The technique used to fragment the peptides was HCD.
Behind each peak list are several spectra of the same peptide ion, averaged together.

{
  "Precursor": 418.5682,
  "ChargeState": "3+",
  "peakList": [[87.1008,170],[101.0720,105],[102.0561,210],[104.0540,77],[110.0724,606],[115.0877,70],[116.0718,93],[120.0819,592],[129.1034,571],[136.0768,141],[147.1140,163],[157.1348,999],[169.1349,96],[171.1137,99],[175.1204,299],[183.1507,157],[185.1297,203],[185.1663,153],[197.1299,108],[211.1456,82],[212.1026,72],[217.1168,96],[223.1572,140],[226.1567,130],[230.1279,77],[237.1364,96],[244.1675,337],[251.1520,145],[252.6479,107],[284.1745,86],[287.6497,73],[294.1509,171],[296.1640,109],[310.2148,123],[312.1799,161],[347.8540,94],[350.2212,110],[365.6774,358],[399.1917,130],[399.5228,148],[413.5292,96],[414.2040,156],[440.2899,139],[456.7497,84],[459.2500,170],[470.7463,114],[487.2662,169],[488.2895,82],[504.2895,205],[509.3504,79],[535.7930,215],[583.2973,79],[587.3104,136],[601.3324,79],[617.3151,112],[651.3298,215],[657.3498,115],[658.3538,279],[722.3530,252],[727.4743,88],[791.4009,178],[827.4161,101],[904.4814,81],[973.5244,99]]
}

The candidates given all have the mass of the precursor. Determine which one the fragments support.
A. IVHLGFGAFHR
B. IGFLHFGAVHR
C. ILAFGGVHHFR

A, that is, IVHLGFGAFHR.

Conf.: confident
Peak assignments:
y1 +R: 175.1204
y2 +H: 312.1799
y3 +F: 459.2500
y3++: 230.1279
y5 +GA: 587.3104
y7 +GF: 791.4009
y8 +L: 904.4814
y9+++ +H: 347.8540
b3 +IVH: 350.2212
a2: 185.1663
imm H: 110.0724
imm F: 120.0819